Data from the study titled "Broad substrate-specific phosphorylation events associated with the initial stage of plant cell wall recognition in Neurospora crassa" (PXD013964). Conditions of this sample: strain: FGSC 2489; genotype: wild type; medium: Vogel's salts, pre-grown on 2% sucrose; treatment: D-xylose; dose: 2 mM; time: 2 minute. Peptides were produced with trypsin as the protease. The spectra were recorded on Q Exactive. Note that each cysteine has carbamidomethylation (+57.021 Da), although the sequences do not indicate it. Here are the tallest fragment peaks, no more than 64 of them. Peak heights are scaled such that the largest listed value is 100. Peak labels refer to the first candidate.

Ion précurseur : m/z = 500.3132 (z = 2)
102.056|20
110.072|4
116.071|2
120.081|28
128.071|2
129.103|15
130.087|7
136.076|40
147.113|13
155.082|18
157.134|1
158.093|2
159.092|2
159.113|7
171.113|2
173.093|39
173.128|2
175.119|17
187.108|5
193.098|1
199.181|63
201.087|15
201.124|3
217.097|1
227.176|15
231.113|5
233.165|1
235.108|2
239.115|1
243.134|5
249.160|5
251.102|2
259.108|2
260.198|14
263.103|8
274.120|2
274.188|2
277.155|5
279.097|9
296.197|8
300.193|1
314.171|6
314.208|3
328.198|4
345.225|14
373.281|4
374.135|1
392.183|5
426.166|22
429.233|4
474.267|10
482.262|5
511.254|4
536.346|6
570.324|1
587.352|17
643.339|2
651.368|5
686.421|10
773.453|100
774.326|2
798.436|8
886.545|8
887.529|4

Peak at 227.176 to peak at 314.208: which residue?
With a residue mass of 87.032, serine (S) matches the gap of 87.032.

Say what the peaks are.
ion	m/z
imm. E	102.056
y1-NH3	158.093
int. SV-CO	159.113
int. AV	171.113
int. EA-CO	173.093
int. IS-CO	173.128
y1	175.119
int. SV	187.108
a2	199.181
int. EA	201.087
int. IS	201.124
b2	227.176
int. LE	243.134
y2	274.188
b3-H2O	296.197
int. ISV	300.193
int. LEA	314.171
b3	314.208
y3-NH3	328.198
y3	345.225
int. SVLE	429.233
y4	474.267
y5-NH3	570.324
y5	587.352
y6	686.421
y7	773.453
y8	886.545

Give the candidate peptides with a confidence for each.
  IISVLEAVR (99%)

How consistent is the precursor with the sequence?
Calculation gives m/z 500.3135, hence an error of -0.6 ppm.